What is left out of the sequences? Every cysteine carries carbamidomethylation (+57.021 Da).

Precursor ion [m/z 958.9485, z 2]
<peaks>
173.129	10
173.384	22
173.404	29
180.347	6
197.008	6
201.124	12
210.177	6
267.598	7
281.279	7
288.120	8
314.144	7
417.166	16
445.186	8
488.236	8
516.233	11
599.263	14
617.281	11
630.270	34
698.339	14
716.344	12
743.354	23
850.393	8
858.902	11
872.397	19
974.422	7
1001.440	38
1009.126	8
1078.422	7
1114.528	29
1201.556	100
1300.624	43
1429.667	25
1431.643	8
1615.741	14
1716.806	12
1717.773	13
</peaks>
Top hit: TVTGEEVSLEELGGAMSHA
Probability: 99%
Alternative assignments: n/a
Modified residues: none
Formula: C79H129N21O32S
Monoisotopic mass: 1915.8833 Da
Backbone bonds with an ion: 13 of 18
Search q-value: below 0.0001
Protein match: Putative propionyl-CoA carboxylase beta chain 5 (accD52, A0A0D8FUH9)
Protein's organism: Ferrimicrobium acidiphilum
Interpreted peaks: 314.14 [y3], 445.19 [y4], 516.23 [y5], 630.27 [y7], 743.35 [y8], 872.40 [y9], 1001.44 [y10], 1114.53 [y11], 1201.56 [y12], 1300.62 [y13], 1429.67 [y14], 1615.74 [y16], 858.90 [y17²⁺], 201.12 [b2], 488.24 [b5], 617.28 [b6], 716.34 [b7], 599.26 [b6-H2O], 698.34 [b7-H2O], 173.13 [a2], 288.12 [int. TGE], 417.17 [int. TGEE]

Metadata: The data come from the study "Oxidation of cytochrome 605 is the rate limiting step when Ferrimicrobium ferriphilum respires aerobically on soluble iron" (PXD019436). The sample analysed here came from Ferrimicrobium acidiphilum DSM 19497. Recorded for this sample: run type: fraction series; strain: DSM 19497; material: cells; fraction: basic reverse phase fraction 06. The peptides result from digestion with trypsin. Tandem mass spectra were obtained on Orbitrap Fusion by means of HCD fragmentation.